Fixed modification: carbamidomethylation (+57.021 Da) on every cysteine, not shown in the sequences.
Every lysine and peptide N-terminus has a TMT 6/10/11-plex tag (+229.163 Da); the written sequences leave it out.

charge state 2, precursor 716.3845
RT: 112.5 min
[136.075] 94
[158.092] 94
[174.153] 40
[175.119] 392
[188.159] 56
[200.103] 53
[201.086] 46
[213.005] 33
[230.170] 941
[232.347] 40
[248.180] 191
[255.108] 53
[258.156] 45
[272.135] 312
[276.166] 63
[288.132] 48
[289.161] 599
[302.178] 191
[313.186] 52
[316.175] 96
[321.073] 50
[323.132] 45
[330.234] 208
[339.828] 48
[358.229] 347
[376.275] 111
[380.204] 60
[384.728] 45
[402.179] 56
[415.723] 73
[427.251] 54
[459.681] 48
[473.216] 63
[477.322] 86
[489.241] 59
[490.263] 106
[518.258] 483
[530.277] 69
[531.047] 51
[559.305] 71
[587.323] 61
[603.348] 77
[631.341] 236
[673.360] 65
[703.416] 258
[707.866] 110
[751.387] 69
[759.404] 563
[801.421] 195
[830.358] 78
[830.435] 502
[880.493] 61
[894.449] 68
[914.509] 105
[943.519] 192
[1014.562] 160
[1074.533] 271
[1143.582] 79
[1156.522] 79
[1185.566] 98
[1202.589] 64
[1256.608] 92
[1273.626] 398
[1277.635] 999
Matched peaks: 158.092 (y1-NH3), 175.119 (y1), 200.103 (internal-QA), 201.086 (internal-AE), 230.170 (whole tag), 272.135 (y2-NH3), 289.161 (y2), 313.186 (internal-IQA), 330.234 (a1), 358.229 (b1), 402.179 (internal-CIQ), 473.216 (internal-CIQA), 489.241 (y4), 490.263 (a2), 518.258 (b2), 603.348 (a3), 631.341 (b3), 673.360 (y6), 707.866 (precursor-NH3 2+), 759.404 (b4), 801.421 (y7), 830.435 (b5), 914.509 (y8), 943.519 (b6), 1014.562 (b7), 1074.533 (y9)
Peptide candidates:
- QCIQAIAENR - 0.99
Formula: C56[13C]4H103N18[15N]O19S
Explained intensity: 60%
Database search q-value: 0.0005
Protein match: Lactotransferrin (LTF, P02788)
Position in protein: 63-72
Measured neutral mass: 1430.754 Da
Order taken from the database: none

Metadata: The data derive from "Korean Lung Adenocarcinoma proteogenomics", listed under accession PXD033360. The biological source of the sample is Homo sapiens. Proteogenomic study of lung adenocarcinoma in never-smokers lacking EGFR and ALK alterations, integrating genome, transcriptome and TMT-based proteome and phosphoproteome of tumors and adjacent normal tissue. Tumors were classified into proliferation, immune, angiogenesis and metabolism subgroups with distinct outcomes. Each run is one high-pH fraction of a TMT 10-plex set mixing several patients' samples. Experimental condition: material: lung tissue; clinical group: never-smoker lung adenocarcinoma without EGFR or ALK alteration; extract: tryptic peptides, high-pH reversed-phase fraction, global proteome; fraction: 12. The digest was prepared with trypsin. Acquisition: HCD on Q Exactive.